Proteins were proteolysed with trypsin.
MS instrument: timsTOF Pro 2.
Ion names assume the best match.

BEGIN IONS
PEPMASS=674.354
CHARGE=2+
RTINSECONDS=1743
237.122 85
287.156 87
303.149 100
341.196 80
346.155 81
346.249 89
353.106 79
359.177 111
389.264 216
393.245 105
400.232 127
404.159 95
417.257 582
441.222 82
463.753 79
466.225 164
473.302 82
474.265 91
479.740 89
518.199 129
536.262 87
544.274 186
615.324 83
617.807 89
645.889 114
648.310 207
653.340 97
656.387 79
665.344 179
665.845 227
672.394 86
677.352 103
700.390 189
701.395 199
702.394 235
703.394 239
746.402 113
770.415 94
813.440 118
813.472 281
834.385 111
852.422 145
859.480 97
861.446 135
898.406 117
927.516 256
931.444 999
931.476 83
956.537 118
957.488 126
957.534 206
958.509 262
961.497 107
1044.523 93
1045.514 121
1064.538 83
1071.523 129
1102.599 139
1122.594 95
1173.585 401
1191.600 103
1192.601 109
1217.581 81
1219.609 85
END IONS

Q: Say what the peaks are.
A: y5 648.310 | y6 +W 834.385 | y7 +P 931.444 | y7++ 466.225 | y8++ +R 544.274 | y9++ +F 617.807 | b3 +LFR 417.257 | b5 +PW 700.390 | b6 +L 813.472 | b7 +N 927.516 | b9 +MD 1173.585 | y3-NH3 404.159 | y4-NH3 518.199 | y9-NH3 1217.581 | b3-NH3 400.232 | a3 389.264 | a5 672.394 | parent-H2O++ 665.344 | parent-NH3++ 665.845

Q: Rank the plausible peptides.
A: LFRPWLNMDR (very strong)

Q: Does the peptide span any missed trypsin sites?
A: Missed sites: 0.

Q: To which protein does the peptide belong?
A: Branched-chain-amino-acid aminotransferase, mitochondrial (Bcat2, O35855), residues 118 to 127 (other genes whose proteins hold it: 1).

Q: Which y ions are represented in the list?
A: y5, y6, y7, y8 and y9.